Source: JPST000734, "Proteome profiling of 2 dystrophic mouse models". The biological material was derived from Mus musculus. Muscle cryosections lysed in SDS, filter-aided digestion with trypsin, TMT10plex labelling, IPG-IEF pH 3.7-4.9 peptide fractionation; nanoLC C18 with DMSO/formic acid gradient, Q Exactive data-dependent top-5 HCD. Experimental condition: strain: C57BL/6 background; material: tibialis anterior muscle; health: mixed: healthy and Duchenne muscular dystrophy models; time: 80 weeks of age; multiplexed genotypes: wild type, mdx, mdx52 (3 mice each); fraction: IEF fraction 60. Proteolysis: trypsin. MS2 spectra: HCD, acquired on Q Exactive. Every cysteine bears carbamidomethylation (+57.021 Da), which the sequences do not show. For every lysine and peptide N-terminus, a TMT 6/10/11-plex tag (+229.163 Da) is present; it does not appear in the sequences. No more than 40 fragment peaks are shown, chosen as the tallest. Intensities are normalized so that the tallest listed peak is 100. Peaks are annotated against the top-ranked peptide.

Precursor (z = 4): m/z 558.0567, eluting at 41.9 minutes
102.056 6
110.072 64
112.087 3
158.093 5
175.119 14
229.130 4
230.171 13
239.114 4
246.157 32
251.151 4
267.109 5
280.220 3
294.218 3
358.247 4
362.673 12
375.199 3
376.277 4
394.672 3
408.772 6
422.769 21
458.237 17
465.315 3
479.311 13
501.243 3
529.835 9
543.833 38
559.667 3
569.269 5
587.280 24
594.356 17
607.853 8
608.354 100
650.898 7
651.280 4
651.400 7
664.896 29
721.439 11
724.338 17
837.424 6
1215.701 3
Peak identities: 102.056 (imm E), 110.072 (imm H), 112.087 (imm R-NH3), 158.093 (y1-NH3), 175.119 (y1), 229.130 (y2-NH3), 230.171 (cleaved tag), 239.114 (HE-CO internal), 246.157 (y2), 251.151 (LH internal), 267.109 (HE internal), 294.218 (b1^2+), 358.247 (b2^2+), 362.673 (y6-CH4SO^2+), 375.199 (y3), 394.672 (y6^2+), 422.769 (b3^2+), 458.237 (y4-CH4SO), 479.311 (b4^2+), 543.833 (b5^2+), 587.280 (y5-CH4SO), 608.354 (b6^2+), 651.280 (y5), 664.896 (b7^2+), 721.439 (b8^2+), 724.338 (y6-CH4SO), 837.424 (y7-CH4SO), 1215.701 (b6)
Proposed sequence: KQELEEILHEM(ox)EAR
Estimated confidence: 99%
Mods: oxidation on M11
Chemical formula: C90[13C]8H163N23[15N]2O31S
Matched intensity: 86%
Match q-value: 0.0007
From protein: Myosin-11 (Myh11, O08638)
Protein positions: 917-930
Precursor neutral mass: 2228.198 Da